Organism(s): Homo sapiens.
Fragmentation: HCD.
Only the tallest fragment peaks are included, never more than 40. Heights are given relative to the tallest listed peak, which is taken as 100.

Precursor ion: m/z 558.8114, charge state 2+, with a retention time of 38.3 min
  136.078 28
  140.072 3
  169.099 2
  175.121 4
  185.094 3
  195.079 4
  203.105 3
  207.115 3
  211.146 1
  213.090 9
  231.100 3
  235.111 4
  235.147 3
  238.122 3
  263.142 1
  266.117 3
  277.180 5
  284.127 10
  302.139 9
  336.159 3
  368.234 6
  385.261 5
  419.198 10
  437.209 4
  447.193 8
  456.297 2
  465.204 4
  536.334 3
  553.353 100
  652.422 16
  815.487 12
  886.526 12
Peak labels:
ion	m/z
y1	175.121
y3	385.261
y4	456.297
y5	553.353
y5^2	277.180
y6	652.422
y7	815.487
y8	886.526
b2	231.100
b3	302.139
b4	465.204
y3-NH3	368.234
b2-H2O	213.090
b3-H2O	284.127
b4-H2O	447.193
a2	203.105
a4	437.209
internal-PA	169.099
internal-AY-CO	207.115
internal-PL	211.146
internal-AY	235.111
internal-YV-CO	235.147
internal-YV	263.142
internal-TAY	336.159
immonium Y	136.078
ID: Q[+0.9840]TAYVPAPLR (firm, 99%)
Modified residues: deamidation on Q1
Chemical formula: C51H81N13O15
Precursor mass error: +9.6 ppm
Share of listed intensity explained: 90%
Cleavages seen: 7 of 9
Source protein: LIM and calponin homology domains-containing protein 1 (LIMCH1, Q9UPQ0)
Position in protein: 276-285
Taxon: Homo sapiens
Precursor neutral mass: 1115.608 Da
Residues the ladder does not order: Q1-T2, P8-L9